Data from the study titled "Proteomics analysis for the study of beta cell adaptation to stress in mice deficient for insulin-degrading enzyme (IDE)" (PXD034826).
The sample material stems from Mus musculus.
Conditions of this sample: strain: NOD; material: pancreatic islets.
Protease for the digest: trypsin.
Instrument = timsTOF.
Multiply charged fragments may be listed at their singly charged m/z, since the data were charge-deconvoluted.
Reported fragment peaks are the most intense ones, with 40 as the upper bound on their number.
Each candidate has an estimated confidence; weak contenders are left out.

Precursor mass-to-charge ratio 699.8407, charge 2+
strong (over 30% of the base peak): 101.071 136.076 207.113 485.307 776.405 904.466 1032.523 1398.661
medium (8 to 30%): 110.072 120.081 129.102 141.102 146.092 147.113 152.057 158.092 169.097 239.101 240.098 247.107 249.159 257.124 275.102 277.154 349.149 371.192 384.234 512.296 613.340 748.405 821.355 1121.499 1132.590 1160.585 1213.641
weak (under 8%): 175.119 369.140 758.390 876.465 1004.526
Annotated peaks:
- Imm-Q, 101.07
- Imm-Y, 136.08
- y2, 239.10
- y3-H2O, 349.15
- b3, 384.23
- b4, 512.30
- b5, 613.34
- b6-H2O, 758.39
- b6, 776.41
- a7, 876.47
- b7, 904.47
- a8, 1004.53
- b8, 1032.52
- a9, 1132.59
- b9, 1160.59
Peptide call: RINQTYQQQYG
Reliability: 0.99
Modifications: none
Share of listed intensity explained: 48%
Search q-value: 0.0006
Protein's organism: Mus musculus
Specificity: one end was not made by the enzyme